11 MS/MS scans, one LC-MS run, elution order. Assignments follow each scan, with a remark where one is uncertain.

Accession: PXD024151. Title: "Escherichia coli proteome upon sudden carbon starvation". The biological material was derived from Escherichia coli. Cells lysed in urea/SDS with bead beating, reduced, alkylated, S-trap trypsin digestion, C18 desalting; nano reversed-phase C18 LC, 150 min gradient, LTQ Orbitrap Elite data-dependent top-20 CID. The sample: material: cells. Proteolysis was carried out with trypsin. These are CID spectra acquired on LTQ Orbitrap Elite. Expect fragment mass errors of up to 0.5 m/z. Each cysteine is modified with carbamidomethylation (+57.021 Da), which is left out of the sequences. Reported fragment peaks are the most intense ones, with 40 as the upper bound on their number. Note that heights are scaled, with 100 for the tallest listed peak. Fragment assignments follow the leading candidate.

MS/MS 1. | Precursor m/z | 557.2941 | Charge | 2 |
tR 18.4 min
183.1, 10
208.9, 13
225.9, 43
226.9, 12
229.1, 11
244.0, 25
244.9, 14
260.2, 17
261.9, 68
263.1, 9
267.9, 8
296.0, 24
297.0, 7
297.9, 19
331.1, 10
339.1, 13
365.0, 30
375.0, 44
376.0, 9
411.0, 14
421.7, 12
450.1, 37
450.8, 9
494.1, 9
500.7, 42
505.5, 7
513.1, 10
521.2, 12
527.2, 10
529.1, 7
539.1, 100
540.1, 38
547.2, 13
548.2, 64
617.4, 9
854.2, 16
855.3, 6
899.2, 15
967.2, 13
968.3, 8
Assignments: none made
Best hit: not identified
Neutral mass: 1112.574 Da

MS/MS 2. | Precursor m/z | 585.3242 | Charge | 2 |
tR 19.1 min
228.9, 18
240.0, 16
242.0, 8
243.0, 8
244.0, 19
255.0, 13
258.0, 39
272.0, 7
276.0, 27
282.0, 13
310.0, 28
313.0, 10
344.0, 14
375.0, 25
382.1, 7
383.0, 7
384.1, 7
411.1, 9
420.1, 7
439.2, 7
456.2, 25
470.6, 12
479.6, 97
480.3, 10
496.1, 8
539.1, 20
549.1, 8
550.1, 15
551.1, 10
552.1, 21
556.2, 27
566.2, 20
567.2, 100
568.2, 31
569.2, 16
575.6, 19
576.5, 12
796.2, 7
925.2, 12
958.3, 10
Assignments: none made
Best hit: no reliable match
Neutral mass: 1168.634 Da

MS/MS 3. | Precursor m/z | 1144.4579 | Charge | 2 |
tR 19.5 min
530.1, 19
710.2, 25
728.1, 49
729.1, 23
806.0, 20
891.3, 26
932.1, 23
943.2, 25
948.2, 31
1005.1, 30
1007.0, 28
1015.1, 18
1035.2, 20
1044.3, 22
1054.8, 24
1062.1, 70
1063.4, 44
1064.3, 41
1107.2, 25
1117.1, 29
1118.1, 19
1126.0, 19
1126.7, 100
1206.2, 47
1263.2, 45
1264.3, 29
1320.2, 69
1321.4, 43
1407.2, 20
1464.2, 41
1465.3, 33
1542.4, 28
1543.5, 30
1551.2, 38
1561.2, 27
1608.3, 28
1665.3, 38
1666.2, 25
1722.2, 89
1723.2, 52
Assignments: none made
Best hit: unknown
Neutral mass: 2286.901 Da

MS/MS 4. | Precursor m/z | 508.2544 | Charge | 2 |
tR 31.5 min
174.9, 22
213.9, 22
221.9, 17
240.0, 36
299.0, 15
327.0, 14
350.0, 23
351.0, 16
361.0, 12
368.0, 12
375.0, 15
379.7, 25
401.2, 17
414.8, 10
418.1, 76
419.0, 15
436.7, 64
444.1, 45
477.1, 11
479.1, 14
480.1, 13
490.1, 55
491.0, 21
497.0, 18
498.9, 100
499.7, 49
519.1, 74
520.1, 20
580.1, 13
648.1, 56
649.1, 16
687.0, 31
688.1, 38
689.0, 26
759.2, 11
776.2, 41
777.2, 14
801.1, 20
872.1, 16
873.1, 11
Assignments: 174.9: y1 | 361.0: y2 | 418.1: y3 | 519.1: y4 | 648.1: y5 | 776.2: y6 | 240.0: b2 | 368.0: b3 | 497.0: b4 | 759.2: y6-NH3 | 221.9: b2-H2O | 350.0: b3-H2O | 479.1: b4-H2O | 580.1: b5-H2O | 498.9: p-H2O^2+ | 419.0: y3 13C | 520.1: y4 13C | 649.1: y5 13C | 777.2: y6 13C
Best hit: (-17.03)-QKQETGWR - 0.99
Elemental formula: C44H66N14O14 | Calculated monoisotopic mass: 1014.4883 Da | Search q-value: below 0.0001 | Neutral mass: 1014.494 Da

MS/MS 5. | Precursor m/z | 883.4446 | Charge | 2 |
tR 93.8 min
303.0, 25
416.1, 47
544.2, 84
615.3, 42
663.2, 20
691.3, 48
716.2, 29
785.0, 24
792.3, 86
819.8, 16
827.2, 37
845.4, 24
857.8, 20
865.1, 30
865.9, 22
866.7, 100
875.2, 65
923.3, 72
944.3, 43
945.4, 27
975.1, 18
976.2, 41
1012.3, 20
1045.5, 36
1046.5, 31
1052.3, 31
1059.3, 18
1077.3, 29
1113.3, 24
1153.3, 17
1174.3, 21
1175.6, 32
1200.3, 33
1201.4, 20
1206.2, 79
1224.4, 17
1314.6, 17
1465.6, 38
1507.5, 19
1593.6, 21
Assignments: 944.3: y9 | 1045.5: y10 | 1174.3: y11 | 945.4: y9 13C
Best hit: VVDMM(+15.99)ETGSNDVLVIK - 0.45; or VVDM(+15.99)METGSNDVLVIK - 0.15
Positional isomers that this scan does not fully resolve.
Neutral mass: 1764.875 Da

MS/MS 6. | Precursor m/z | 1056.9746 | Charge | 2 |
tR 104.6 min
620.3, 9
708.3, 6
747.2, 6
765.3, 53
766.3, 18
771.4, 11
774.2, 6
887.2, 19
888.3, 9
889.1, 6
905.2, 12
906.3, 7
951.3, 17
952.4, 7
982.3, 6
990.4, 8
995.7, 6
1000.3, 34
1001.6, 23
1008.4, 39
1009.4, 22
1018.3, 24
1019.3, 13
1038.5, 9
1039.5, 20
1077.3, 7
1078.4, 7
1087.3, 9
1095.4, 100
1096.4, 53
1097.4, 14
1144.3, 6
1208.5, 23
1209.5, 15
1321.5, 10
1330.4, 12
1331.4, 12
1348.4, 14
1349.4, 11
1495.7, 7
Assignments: none made
Best hit: unidentified
Neutral mass: 2111.935 Da

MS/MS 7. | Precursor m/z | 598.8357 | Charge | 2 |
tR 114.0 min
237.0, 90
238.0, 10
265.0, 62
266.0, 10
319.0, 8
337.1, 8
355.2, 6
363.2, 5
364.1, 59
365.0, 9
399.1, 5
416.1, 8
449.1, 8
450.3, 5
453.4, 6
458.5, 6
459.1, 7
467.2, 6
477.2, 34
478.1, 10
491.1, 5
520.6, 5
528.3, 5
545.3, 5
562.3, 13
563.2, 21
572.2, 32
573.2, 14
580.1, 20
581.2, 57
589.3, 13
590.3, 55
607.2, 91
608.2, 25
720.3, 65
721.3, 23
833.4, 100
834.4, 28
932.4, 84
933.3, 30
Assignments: 607.2: y5 | 720.3: y6 | 833.4: y7 | 932.4: y8 | 467.2: y8^2+ | 265.0: b2 | 364.1: b3 | 477.2: b4 | 459.1: b4-H2O | 572.2: b5-H2O | 237.0: a2 | 449.1: a4 | 562.3: a5 | 365.0: b3 13C | 478.1: b4 13C | 573.2: b5-H2O 13C | 608.2: y5 13C | 721.3: y6 13C | 834.4: y7 13C | 933.3: y8 13C
Best hit: TYVLLPSFEK - 0.90
Elemental formula: C58H89N11O16 | Calculated monoisotopic mass: 1195.6489 Da | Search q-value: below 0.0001 | Neutral mass: 1195.657 Da

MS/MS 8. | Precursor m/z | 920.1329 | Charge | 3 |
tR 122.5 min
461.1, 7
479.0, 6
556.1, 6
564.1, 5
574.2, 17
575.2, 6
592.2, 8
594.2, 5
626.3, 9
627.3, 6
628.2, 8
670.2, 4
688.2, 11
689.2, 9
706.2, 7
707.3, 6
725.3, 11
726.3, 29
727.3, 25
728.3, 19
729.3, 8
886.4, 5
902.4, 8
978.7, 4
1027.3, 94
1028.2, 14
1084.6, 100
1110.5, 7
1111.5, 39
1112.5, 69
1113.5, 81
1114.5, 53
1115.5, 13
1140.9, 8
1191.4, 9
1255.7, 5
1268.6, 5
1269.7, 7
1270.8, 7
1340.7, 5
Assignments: 978.7: y19^2+ | 1027.3: y20^2+ | 1140.9: y22^2+ | 1191.4: y23^2+ | 1255.7: y24^2+ | 479.0: b4 | 592.2: b5 | 706.2: b6 | 461.1: b4-H2O | 574.2: b5-H2O | 688.2: b6-H2O | 575.2: b5-H2O 13C
Best hit: TFETINPANGNVLATVQAAGREDVDR - 0.90
Elemental formula: C116H188N36O42 | Calculated monoisotopic mass: 2757.3682 Da | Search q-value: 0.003 | Neutral mass: 2757.377 Da

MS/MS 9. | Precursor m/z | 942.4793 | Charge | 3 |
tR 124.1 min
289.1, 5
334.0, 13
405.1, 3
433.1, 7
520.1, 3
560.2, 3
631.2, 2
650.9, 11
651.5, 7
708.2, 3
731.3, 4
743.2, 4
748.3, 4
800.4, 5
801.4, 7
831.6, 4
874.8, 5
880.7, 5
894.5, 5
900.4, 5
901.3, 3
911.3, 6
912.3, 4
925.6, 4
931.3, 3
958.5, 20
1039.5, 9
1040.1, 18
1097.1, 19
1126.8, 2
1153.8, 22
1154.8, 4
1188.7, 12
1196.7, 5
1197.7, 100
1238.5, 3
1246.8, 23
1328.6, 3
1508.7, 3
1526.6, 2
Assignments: 650.9: y13^2+ | 743.2: y15^2+ | 800.4: y16^2+ | 900.4: y18^2+ | 958.5: y19^2+ | 1039.5: y20^2+ | 1153.8: y22^2+ | 1246.8: y24^2+ | 831.6: y24^3+ | 880.7: y25^3+ | 334.0: b3 | 433.1: b4 | 520.1: b5 | 748.3: b7 | 911.3: b8 | 912.3: b8 13C
Best hit: DAFVSNNYDSLDALPAGSIVGTSSLRR - 0.90
Elemental formula: C121H193N35O43 | Calculated monoisotopic mass: 2824.3992 Da | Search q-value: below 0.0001 | Neutral mass: 2824.416 Da

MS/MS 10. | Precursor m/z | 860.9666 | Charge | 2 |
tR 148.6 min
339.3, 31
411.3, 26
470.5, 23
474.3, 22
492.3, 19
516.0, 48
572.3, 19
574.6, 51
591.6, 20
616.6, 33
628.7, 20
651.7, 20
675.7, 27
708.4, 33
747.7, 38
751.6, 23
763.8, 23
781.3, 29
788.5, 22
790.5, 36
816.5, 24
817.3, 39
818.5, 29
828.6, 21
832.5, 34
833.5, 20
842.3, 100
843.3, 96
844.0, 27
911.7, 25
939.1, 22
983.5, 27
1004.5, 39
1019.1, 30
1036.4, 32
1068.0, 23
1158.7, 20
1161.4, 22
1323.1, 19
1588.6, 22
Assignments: none made
Best hit: no confident match
Neutral mass: 1719.919 Da

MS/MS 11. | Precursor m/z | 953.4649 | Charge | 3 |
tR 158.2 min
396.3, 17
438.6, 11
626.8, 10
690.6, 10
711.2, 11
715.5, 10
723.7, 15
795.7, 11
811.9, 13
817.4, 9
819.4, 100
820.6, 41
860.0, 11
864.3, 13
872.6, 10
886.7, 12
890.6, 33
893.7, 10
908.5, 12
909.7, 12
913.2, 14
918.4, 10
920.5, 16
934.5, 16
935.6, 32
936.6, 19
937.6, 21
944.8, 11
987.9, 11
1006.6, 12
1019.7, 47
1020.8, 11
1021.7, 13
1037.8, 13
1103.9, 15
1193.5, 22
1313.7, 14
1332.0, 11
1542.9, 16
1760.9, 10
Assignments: none made
Best hit: not identified
Neutral mass: 2857.373 Da